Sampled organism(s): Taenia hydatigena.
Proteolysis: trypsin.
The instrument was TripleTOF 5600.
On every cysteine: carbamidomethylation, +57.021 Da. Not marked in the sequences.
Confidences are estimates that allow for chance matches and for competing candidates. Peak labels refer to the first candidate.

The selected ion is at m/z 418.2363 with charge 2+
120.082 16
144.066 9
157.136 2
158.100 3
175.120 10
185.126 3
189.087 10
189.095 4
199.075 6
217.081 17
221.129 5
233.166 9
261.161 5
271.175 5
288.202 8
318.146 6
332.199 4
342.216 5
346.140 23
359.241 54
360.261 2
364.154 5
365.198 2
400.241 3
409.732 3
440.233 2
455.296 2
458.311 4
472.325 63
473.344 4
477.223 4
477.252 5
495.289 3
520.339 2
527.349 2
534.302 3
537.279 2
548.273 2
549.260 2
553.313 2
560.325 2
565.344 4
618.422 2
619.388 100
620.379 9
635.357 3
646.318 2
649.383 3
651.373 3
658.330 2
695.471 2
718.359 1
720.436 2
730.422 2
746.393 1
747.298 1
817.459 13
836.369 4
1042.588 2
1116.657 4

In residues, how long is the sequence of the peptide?
Number of residues: 7.

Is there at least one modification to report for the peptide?
No, none to report.

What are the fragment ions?
y1 +R at 175.120, y2 +L at 288.202, y3 +A at 359.241, y4 +I at 472.325, y5 +F at 619.388, y6 +T at 720.436, b2 +DT at 217.081, b3 +F at 364.154, b5 +IA at 548.273, y2-NH3 at 271.175, y3-NH3 at 342.216, y4-NH3 at 455.296, b2-H2O at 199.075, b3-H2O at 346.140, a2 at 189.087, parent-NH3^2+ at 409.732, int(FI-CO) at 233.166, int(FI) at 261.161, int(FIA) at 332.199, imm F at 120.082

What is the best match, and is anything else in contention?
DTFIALR, 0.99

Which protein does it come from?
Glycogen debranching enzyme (TcWFU_004849, A0ABR4Q964, Taenia crassiceps), residues 1029 to 1035 (not unique: other genes encoding it, 1).

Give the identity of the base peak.
m/z 619.388 is y5: the last 5 residues (FIALR), charge 1+.